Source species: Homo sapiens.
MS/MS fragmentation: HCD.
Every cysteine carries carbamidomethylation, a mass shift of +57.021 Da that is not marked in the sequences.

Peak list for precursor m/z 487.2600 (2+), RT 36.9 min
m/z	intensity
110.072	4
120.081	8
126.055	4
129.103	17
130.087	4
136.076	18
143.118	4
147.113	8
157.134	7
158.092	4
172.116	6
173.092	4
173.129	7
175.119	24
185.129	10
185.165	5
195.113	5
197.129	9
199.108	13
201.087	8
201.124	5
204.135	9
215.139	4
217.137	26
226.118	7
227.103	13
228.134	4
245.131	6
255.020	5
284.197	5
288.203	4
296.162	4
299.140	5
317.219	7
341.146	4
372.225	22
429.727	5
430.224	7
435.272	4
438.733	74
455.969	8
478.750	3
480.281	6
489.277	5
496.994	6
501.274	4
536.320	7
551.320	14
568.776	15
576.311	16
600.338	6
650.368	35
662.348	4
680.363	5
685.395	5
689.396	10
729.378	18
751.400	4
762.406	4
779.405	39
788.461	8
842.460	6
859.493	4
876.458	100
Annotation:
y1 +R 175.12
y2 +L 288.20
y3 +F 435.27
y4 +T 536.32
y5 +N 650.37
y6 +E 779.41
y7 +P 876.46
y7(2+) 438.73
b2 +PP 195.11
y1-NH3 158.09
y7-H2O(2+) 429.73
y7-NH3(2+) 430.22
a3 296.16
prec-NH3(2+) 478.75
internal PE-CO 199.11
internal PE 227.10
internal PEN 341.15
imm. F 120.08
Possible identities:
1. PPENTFLR, probability 99%
Modified residues: none | Calculated mass: 972.5029 Da | Mass error: +2.6 ppm | Protein: Protein 4.2 (EPB42, P16452) | Organism: Homo sapiens | Residues whose order the peaks leave open: none